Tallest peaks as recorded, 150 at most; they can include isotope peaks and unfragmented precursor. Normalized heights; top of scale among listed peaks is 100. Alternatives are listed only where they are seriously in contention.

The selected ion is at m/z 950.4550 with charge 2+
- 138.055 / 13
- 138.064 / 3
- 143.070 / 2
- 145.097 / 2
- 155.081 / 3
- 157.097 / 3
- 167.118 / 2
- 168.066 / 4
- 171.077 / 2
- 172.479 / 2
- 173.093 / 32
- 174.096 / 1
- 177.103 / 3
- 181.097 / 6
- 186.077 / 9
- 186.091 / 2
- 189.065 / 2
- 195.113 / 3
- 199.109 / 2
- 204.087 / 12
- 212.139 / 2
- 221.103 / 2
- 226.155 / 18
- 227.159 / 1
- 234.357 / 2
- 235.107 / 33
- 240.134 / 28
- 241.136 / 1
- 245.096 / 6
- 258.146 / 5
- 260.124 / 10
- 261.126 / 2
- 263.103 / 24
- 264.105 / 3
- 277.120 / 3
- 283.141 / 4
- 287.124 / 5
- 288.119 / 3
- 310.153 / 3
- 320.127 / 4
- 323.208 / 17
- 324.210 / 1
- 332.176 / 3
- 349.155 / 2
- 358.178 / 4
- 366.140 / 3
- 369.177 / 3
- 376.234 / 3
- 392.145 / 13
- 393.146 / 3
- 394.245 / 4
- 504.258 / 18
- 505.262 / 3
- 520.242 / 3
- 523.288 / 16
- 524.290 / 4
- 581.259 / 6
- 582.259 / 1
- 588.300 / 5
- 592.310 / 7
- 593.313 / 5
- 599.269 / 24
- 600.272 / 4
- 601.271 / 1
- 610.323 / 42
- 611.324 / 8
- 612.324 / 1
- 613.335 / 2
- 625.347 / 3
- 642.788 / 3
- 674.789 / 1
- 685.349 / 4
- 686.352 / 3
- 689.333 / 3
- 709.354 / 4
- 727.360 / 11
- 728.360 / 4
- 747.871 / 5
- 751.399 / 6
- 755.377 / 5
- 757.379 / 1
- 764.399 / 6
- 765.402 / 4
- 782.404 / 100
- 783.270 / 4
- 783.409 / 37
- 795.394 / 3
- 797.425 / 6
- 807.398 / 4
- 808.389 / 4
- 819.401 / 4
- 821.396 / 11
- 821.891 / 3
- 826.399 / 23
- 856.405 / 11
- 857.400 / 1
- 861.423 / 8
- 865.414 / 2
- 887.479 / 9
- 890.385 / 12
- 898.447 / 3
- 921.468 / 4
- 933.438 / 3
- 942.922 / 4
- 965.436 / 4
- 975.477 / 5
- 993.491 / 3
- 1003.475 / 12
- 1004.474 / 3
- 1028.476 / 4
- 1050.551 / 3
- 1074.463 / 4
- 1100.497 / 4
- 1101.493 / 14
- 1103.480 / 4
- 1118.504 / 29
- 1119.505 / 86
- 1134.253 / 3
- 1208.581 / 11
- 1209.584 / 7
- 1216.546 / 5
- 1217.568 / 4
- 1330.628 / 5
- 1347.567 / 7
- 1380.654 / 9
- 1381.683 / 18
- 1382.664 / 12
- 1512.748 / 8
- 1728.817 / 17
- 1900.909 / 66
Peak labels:
- 782.404: y8
- 610.323: internal-PPKAES
- 783.409: y8 isotope
- 235.107: a2
- 173.093: y2
- 1118.504: b9
- 599.269: b10-H2O^2
- 263.103: b2
- 323.208: internal-PPK
- 523.288: internal-PPKAE
- 392.145: b3
- 1003.475: b8
- 260.124: y3
- 1380.654: y13
- 611.324: internal-PPKAES isotope
- 245.096: b2-H2O
- 764.399: y8-H2O
- 588.300: y6
- 975.477: a8
- 1100.497: b9-H2O
- 524.290: internal-PPKAE isotope
- 765.402: y8-H2O isotope
- 394.245: internal-PPKA
- 685.349: y7
- 819.401: y15^2
- 520.242: b4
- 155.081: y2-H2O
- 393.146: b3 isotope
- 288.119: internal-AES
- 1004.474: b8 isotope
- 264.105: b2 isotope
- 686.352: y7 isotope
- 261.126: y3 isotope
- 174.096: y2 isotope
- 612.324: internal-PPKAES 2nd isotope
- 324.210: internal-PPK isotope
Top candidate: DFEKPKEEDPPKAESPG
Probability correct: 99%
PTMs: none
Formula: C83H126N20O31
Error: +3.0 ppm
Matched intensity: 42%
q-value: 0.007
Source protein: Enamelin (ENAM, Q9NRM1)
Species: Homo sapiens
Measured neutral mass: 1898.895 Da

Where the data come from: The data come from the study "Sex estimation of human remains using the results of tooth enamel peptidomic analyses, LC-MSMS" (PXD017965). The sample originates from Homo sapiens. Recorded for this sample: material: tooth enamel (archaeological remains). Note that the peptides were measured with no protease digestion. Data were collected on Q Exactive.